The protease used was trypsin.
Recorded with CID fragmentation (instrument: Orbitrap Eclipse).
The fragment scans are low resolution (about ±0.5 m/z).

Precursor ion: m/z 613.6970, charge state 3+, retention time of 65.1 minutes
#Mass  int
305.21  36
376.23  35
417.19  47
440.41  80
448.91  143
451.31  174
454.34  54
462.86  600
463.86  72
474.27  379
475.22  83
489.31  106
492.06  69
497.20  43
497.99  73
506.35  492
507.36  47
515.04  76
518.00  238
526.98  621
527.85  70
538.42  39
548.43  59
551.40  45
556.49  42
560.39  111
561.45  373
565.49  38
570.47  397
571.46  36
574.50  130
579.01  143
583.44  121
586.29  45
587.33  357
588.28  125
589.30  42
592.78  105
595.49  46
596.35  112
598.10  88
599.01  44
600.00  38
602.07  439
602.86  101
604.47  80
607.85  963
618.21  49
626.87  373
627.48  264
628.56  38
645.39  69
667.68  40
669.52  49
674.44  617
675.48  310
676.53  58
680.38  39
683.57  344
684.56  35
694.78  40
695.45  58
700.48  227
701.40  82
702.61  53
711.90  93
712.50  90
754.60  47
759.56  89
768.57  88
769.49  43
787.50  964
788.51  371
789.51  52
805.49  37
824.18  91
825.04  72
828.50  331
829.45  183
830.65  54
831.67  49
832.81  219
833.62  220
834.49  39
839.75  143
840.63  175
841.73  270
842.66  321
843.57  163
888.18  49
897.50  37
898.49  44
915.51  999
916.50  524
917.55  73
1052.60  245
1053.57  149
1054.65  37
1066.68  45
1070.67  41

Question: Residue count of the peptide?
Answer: A total of 14 residues.

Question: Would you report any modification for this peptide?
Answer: Yes. Modification entry: a TMTpro tag on the N-terminus.

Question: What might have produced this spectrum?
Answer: [TMTpro]-ALANIHSQLLGLER (0.99)

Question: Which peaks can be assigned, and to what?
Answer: b1 at 376.23 | y3 at 417.19 | b6^2+ at 462.86 | y4 at 474.27 | y4 13C at 475.22 | b2 at 489.31 | b7^2+ at 506.35 | y9^2+ at 526.98 | b3 at 560.39 | b8-18^2+ at 561.45 | b8^2+ at 570.47 | y10-18^2+ at 574.50 | y10^2+ at 583.44 | y5 at 587.33 | y5 13C at 588.28 | precursor-18^3+ at 607.85 | b9^2+ at 626.87 | b4 at 674.44 | b4 13C at 675.48 | b10^2+ at 683.57 | y6 at 700.48 | y6 13C at 701.40 | b11^2+ at 711.90 | b12-18^2+ or a5 at 759.56 | b12^2+ at 768.57 | b5 at 787.50 | b5 13C at 788.51 | b13-18^2+ at 824.18 | y7 at 828.50 | y7 13C at 829.45 | y8 at 915.51 | y8 13C at 916.50 | y9 at 1052.60 | y9 13C at 1053.57

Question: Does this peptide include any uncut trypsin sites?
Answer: It has none.

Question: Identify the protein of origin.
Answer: Protein tweety homolog 1 (TTYH1, Q9H313), residues 321 to 334.

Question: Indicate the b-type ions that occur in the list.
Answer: b1, b2, b3, b4, b5, b6, b7, b8, b9, b10, b11 and b12.

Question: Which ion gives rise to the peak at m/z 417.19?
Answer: At m/z 417.19: y3, corresponding to the last 3 residues (LER), charge 1+.